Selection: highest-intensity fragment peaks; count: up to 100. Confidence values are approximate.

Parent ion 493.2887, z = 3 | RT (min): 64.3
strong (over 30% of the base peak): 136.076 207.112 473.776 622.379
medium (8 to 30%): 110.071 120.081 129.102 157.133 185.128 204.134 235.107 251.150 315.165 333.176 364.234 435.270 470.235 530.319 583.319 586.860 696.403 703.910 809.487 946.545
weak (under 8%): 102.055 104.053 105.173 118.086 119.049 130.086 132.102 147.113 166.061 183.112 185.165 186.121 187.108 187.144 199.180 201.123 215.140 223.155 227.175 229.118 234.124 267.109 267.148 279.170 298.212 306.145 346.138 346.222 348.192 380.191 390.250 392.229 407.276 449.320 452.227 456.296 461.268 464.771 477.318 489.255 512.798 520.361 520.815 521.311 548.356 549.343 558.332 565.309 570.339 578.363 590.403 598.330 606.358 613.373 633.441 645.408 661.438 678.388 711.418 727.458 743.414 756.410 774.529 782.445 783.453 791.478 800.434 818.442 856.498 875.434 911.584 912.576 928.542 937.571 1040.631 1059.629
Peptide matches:
- AYALLHLLLHEGK [confident]
Modifications: none
Formula: C70H112N18O17
Intensity explained: 82%
Backbone bonds with an ion: 12 of 12
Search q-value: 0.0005
Observed mass: 1476.844 Da
Peptide ends: one end was not made by the enzyme
Fragment annotation:
m/z 102.055: immonium E
m/z 110.071: immonium H
m/z 129.102: y1-H2O
m/z 130.086: y1-NH3
m/z 136.076: immonium Y
m/z 147.113: y1
m/z 157.133: int. AL-CO
m/z 185.128: int. AL
m/z 187.108: y2-NH3
m/z 199.180: int. LL-CO
m/z 204.134: y2
m/z 207.112: a2
m/z 223.155: int. LH-CO
m/z 227.175: int. LL
m/z 235.107: b2
m/z 251.150: int. LH
m/z 267.109: int. HE
m/z 298.212: int. ALL
m/z 306.145: b3
m/z 315.165: y3-H2O
m/z 333.176: y3
m/z 348.192: int. YAL
m/z 364.234: int. LLH
m/z 380.191: int. LHE
m/z 435.270: int. ALLH
m/z 452.227: y4-H2O
m/z 464.771: y8-H2O++
m/z 470.235: y4
m/z 473.776: y8++
m/z 477.318: int. LLHL
m/z 521.311: y9-H2O++
m/z 530.319: y9++
m/z 565.309: y5-H2O
m/z 583.319: y5
m/z 586.860: y10++
m/z 613.373: y11-H2O++
m/z 622.379: y11++
m/z 678.388: y6-H2O
m/z 696.403: y6
m/z 703.910: y12++
m/z 791.478: y7-H2O
m/z 809.487: y7
m/z 928.542: y8-H2O
m/z 946.545: y8
m/z 1059.629: y9

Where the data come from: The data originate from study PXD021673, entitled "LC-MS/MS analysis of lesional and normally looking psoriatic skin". Sample species: Homo sapiens. Recorded for this sample: material: healthy skin; clinical group: healthy volunteer. Proteins were proteolysed with trypsin. The spectra come from Q Exactive, and fragmentation was by HCD.